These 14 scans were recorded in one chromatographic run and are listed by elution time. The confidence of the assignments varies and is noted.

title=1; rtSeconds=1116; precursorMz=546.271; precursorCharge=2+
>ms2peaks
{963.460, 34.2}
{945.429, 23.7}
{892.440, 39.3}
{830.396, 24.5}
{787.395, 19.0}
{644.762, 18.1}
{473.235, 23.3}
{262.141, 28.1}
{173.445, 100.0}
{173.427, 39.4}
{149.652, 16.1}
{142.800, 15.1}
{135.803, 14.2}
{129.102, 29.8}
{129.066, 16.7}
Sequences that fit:
#1 GAASGDKKDDK	90%
Marked peaks: 892.440 is y8, 129.102 is y1-H2O, 262.141 is y2, 830.396 is b9, 945.429 is b10, 473.235 is y9-H2O++, 787.395 is y7-H2O, 129.066 is b2

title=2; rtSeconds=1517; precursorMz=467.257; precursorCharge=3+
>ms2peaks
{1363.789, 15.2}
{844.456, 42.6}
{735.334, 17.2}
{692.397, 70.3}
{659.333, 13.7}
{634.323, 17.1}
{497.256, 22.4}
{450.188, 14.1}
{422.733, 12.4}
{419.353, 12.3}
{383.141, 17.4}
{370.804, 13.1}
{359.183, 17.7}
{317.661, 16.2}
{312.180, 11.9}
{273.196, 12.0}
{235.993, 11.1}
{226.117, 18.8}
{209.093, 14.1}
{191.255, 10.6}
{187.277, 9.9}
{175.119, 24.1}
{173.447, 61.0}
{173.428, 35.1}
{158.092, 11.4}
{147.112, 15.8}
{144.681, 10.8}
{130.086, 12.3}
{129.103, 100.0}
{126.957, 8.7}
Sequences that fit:
#1 NAELKPIHGQHR	90%
Marked peaks: 844.456 is y7, 175.119 is y1, 497.256 is y4, 634.323 is y5, 317.661 is y5++, 422.733 is y7++, 312.180 is y2, 158.092 is a2

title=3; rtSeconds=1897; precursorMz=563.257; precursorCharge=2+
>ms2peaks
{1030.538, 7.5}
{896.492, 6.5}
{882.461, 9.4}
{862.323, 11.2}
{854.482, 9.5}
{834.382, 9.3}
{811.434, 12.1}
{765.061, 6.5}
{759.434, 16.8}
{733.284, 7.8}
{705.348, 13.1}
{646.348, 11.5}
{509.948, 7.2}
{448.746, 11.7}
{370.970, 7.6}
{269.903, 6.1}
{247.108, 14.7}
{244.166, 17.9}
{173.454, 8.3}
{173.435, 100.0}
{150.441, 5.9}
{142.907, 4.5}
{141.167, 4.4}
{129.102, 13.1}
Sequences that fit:
#1 QYESQDEVK	90%
Marked peaks: 129.102 is y1-H2O, 705.348 is y6, 862.323 is b7-H2O, 834.382 is y7, 733.284 is b6-H2O

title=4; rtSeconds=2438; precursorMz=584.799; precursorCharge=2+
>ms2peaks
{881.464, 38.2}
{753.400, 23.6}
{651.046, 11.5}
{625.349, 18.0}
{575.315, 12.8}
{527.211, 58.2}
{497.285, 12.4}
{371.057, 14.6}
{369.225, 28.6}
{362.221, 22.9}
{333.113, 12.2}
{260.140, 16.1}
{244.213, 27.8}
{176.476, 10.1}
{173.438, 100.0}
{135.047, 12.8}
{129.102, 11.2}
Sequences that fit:
#1 TWQQQQPPR	99%
Marked peaks: 881.464 is y7, 369.225 is y3, 753.400 is y6, 625.349 is y5, 260.140 is a2, 497.285 is y4

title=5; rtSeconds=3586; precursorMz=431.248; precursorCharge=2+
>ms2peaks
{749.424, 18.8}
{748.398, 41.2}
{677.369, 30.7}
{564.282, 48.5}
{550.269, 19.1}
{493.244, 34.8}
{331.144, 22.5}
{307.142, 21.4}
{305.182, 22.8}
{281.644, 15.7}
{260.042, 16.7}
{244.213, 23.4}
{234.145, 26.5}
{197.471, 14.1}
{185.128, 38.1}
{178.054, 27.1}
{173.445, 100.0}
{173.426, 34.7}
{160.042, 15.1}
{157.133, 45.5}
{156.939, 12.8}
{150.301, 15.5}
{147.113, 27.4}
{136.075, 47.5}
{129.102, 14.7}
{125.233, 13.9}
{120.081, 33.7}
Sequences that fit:
#1 IALAGMASK	99%
Marked peaks: 564.282 is y6, 157.133 is a2, 748.398 is y8, 185.128 is b2, 493.244 is y5, 677.369 is y7, 147.113 is y1, 234.145 is y2, 305.182 is y3, 331.144 is internal AGMA, 129.102 is y1-H2O

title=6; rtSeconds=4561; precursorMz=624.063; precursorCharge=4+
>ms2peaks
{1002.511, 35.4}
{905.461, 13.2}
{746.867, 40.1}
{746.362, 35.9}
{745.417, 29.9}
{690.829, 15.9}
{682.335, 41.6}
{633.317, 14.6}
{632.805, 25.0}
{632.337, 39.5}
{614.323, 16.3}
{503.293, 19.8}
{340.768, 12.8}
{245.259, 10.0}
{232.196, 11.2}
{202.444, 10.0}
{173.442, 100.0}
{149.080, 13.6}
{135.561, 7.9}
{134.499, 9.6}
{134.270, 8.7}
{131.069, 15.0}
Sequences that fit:
#1 LPC[Carbamidomethyl]TC[Carbamidomethyl]HRPELVQPC[Carbamidomethyl]LEQSLR	90%
Marked peaks: 682.335 is b11++, 746.867 is b12++ isotope, 632.337 is y5, 746.362 is b12++, 1002.511 is y8, 745.417 is y6, 632.805 is b10++, 503.293 is y4, 614.323 is y5-H2O, 905.461 is y7

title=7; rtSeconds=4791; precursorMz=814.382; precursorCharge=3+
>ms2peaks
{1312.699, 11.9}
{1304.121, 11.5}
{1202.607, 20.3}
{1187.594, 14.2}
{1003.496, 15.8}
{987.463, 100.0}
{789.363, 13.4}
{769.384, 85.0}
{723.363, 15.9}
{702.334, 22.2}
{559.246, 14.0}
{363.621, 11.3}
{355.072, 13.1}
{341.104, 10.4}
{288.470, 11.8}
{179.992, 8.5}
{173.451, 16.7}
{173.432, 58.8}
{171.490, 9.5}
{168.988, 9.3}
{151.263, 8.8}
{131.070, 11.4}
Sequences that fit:
#1 DRGETPLPDSEGSIPTSPEAEEK	90%
Marked peaks: 987.463 is y9, 769.384 is b7, 702.334 is y6, 1187.594 is y11, 559.246 is b5, 789.363 is y7

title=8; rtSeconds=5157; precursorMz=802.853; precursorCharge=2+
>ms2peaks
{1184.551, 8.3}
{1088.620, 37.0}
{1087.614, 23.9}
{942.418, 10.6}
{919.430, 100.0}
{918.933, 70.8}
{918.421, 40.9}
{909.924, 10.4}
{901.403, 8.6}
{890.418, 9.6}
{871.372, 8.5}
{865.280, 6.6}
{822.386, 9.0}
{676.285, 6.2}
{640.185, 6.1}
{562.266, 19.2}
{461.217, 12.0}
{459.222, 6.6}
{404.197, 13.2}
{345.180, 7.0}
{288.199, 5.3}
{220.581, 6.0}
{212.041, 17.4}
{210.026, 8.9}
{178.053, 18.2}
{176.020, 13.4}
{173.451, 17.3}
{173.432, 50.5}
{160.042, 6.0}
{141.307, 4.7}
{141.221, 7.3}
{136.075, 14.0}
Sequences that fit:
#1 EGYAELAEESYESK	60%
#2 something unlisted	40%
Marked peaks: 136.075 is imm(Y), 942.418 is y8, 871.372 is y7, 1184.551 is y10, 345.180 is y3-H2O

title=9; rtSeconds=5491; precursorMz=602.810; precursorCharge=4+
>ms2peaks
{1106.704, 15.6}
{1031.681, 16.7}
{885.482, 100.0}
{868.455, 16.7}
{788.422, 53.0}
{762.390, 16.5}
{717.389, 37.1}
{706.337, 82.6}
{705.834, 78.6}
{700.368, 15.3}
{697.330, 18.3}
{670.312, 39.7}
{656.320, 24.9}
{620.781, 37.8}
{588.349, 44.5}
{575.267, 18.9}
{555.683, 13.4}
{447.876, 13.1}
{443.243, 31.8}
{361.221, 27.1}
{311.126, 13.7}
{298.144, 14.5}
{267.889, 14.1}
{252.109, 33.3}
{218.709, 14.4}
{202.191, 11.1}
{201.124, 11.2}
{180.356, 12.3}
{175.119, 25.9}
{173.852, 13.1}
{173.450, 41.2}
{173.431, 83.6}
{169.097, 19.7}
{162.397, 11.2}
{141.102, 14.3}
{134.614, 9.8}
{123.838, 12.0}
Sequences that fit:
#1 NHFGISTVHSC[Carbamidomethyl]VAIPAENLVSR	99%
Marked peaks: 885.482 is y8, 706.337 is b13++ isotope, 705.834 is b13++, 788.422 is y7, 588.349 is y5, 670.312 is b12++, 620.781 is b11++, 717.389 is y6, 252.109 is b2, 443.243 is y8++, 361.221 is y3, 175.119 is y1, 656.320 is b6, 169.097 is internal PA, 697.330 is b13-NH3++, 868.455 is y8-NH3, 700.368 is y6-NH3, 141.102 is internal PA-CO, 201.124 is internal IS

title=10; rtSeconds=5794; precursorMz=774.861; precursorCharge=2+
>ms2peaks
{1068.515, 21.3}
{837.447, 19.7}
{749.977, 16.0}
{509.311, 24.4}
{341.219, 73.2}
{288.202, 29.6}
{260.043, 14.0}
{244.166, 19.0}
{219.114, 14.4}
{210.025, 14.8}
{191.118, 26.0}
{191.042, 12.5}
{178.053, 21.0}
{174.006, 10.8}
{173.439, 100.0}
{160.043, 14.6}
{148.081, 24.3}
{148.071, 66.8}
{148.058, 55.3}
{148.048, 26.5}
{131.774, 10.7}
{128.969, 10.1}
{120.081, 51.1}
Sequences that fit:
#1 FAFDAC[Carbamidomethyl]NDVPAPPK	90%
Marked peaks: 341.219 is y3, 120.081 is imm(F), 191.118 is a2, 509.311 is y5, 1068.515 is y10, 837.447 is y8, 244.166 is y2, 219.114 is b2

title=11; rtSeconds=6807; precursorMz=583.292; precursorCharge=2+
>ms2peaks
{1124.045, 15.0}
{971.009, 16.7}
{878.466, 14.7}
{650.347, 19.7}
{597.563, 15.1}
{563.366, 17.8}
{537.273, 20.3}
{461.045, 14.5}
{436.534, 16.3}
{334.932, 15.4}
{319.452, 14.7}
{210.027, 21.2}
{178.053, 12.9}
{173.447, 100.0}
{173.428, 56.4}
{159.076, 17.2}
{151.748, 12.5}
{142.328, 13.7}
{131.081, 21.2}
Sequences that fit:
#1 SAEDLLDQFK	90%
Marked peaks: 131.081 is a2, 537.273 is y4, 650.347 is y5, 159.076 is b2, 878.466 is y7

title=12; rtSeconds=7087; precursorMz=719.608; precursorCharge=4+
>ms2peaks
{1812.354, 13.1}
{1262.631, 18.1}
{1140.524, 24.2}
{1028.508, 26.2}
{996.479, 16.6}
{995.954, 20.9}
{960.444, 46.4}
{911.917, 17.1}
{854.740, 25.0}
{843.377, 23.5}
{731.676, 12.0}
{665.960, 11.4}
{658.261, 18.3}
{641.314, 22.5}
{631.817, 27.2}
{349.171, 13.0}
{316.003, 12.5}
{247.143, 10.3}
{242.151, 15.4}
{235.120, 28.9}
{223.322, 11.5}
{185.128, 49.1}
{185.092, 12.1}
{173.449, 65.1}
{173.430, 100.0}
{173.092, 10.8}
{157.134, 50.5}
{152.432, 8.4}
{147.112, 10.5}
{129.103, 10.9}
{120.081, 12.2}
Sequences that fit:
#1 ALLQTASSLAPHMYEPHFNFATVSDK	90%
Marked peaks: 157.134 is a2, 185.128 is b2, 960.444 is y16++, 235.120 is internal PH, 631.817 is y11++, 1028.508 is y9, 843.377 is y14++, 995.954 is y17++, 1262.631 is y11, 911.917 is y15++, 242.151 is internal LQ, 349.171 is y3, 120.081 is imm(F), 129.103 is y1-H2O, 173.092 is internal TA, 147.112 is y1

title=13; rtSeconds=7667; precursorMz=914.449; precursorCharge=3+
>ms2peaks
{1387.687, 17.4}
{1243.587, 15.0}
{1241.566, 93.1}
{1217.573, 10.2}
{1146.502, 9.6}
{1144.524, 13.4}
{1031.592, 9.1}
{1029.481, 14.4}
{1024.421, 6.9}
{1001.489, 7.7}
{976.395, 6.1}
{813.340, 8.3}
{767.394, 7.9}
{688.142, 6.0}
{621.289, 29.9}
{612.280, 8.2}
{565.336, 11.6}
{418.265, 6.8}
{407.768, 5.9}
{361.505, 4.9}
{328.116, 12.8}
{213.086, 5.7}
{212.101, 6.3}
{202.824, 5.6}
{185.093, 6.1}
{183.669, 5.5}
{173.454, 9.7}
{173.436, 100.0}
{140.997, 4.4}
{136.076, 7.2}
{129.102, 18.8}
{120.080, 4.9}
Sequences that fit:
#1 LKYPDAQTANDVAIPDDFSDFSLAK	90%
Marked peaks: 1241.566 is y11, 621.289 is y11++, 129.102 is y1-H2O, 1387.687 is b13, 1029.481 is y9, 1144.524 is y10, 328.116 is internal PDD, 565.336 is y5, 1217.573 is b11, 612.280 is y11-H2O++, 767.394 is y7, 136.076 is imm(Y), 418.265 is y4, 185.093 is internal PD-CO, 213.086 is internal PD, 120.080 is imm(F)

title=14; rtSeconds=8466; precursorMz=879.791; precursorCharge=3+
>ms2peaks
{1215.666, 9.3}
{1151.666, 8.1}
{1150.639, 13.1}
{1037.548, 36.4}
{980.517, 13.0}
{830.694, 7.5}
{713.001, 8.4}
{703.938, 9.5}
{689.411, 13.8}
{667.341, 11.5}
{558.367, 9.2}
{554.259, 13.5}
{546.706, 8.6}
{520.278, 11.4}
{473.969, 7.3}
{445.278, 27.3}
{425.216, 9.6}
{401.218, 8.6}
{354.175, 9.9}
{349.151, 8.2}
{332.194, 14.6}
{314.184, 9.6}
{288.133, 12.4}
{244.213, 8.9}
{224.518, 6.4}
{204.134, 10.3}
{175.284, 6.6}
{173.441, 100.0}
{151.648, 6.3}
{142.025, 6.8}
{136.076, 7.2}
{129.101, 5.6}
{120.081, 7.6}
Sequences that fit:
#1 AFSLTPQQAEIATELGYQMILQGK	90%
Marked peaks: 1037.548 is y9, 445.278 is y4, 332.194 is y3, 689.411 is y6, 554.259 is internal PQQAE, 1150.639 is y10, 980.517 is y8, 288.133 is b3-H2O, 667.341 is internal PQQAEI, 520.278 is b5, 204.134 is y2, 314.184 is y3-H2O, 425.216 is internal PQQA, 558.367 is y5, 401.218 is b4-H2O, 349.151 is internal GYQ, 120.081 is imm(F), 136.076 is imm(Y), 129.101 is y1-H2O

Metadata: The sample was taken from Mus musculus. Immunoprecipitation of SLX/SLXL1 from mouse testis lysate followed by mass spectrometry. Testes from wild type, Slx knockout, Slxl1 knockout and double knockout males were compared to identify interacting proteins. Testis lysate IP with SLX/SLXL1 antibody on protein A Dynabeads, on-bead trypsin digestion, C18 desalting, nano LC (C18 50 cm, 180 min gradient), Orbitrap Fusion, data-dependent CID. Proteins were proteolysed with trypsin. The peptide ions were fragmented by HCD.